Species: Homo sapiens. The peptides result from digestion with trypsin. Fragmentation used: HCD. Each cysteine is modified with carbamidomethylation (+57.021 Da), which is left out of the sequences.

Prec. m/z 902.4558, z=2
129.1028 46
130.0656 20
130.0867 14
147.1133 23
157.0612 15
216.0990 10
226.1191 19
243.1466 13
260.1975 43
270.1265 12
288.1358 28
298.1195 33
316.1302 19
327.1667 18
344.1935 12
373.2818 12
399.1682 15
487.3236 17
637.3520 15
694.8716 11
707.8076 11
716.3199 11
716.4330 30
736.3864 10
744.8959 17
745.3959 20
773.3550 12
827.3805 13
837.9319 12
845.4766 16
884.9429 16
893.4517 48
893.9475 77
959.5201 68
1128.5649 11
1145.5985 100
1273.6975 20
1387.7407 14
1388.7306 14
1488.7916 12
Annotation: {"147.1133": "y1 +K", "260.1975": "y2 +L", "373.2818": "y3 +I", "487.3236": "y4 +N", "716.4330": "y6 +TQ", "845.4766": "y7 +E", "959.5201": "y8 +N", "1145.5985": "y9 +W", "1273.6975": "y10 +K", "637.3520": "y10^2", "1387.7407": "y11 +N", "1488.7916": "y12 +T", "744.8959": "y12^2", "837.9319": "y13^2 +W", "316.1302": "b2 +EW", "716.3199": "b11^2", "129.1028": "y1-H2O", "130.0867": "y1-NH3", "1128.5649": "y9-NH3", "736.3864": "y12-NH3^2", "298.1195": "b2-H2O", "399.1682": "b3-H2O", "827.3805": "b6-H2O", "707.8076": "b11-NH3^2", "288.1358": "a2", "893.4517": "p-H2O^2", "893.9475": "p-NH3^2", "216.0990": "internal TN", "243.1466": "internal NK", "344.1935": "internal TNK", "745.3959": "y12^2 isotope"}
Peptide: EWTNKWNETQNILK 0.99
Modified residues: none
Chemical formula: C81H122N22O25
Precursor mass error: +1.1 ppm
Matched intensity: 85%
From protein: Kinesin-like protein KIF16B (KIF16B, Q96L93)